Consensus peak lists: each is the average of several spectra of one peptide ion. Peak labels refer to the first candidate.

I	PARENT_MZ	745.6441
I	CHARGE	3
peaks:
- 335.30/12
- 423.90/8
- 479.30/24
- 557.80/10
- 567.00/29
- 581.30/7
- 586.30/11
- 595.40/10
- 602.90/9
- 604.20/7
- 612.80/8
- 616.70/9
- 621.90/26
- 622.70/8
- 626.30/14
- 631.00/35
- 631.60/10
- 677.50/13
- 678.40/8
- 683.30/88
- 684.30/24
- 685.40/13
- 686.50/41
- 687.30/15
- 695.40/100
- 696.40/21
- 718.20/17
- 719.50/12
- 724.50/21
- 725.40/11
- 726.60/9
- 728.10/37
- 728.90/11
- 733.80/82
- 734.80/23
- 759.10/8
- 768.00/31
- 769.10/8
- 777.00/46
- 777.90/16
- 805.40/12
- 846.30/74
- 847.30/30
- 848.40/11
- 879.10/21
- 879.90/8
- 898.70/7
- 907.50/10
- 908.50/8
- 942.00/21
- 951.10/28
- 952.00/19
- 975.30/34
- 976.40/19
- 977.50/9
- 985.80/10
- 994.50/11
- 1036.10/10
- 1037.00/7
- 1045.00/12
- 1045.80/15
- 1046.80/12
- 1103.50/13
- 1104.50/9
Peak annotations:
| m/z | ion |
|---|---|
| 335.30 | y3 |
| 479.30 | y5 |
| 626.30 | y6 |
| 683.30 | y7 |
| 846.30 | y8 |
| 423.90 | y8(2+) |
| 975.30 | y9 |
| 1103.50 | y11 |
| 602.90 | y12(2+) |
| 733.80 | y14(2+) |
| 567.00 | b10(2+) |
| 595.40 | b11(2+) |
| 631.00 | b12(2+) |
| 695.40 | b13(2+) |
| 777.00 | b14(2+) |
| 805.40 | b15(2+) |
| 879.10 | b16(2+) |
| 907.50 | b17(2+) |
| 951.10 | b18(2+) |
| 994.50 | b19(2+) |
| 1045.00 | b20(2+) |
| 557.80 | b10-H2O(2+) |
| 621.90 | b12-H2O(2+) |
| 686.50 | b13-H2O(2+) |
| 768.00 | b14-H2O(2+) |
| 942.00 | b18-H2O(2+) |
| 684.30 | y7 isotope |
| 847.30 | y8 isotope |
| 976.40 | y9 isotope |
| 1104.50 | y11 isotope |
Leading candidate: VSTHSQEM[Oxidation]DTGAEYGM[Oxidation]GSSTK
Chance of being right: 0.99
PTMs: oxidation on M8 and oxidation on M16
Theoretical neutral mass: 2233.9103 Da
Intensity explained: 68%
Cleavages seen: 13 of 20
Stretches of unproven order: V1-E7, M8-D9

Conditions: Organism(s): Rattus norvegicus. The method of fragmentation was CID. The fragment scans are low resolution (about ±0.5 m/z).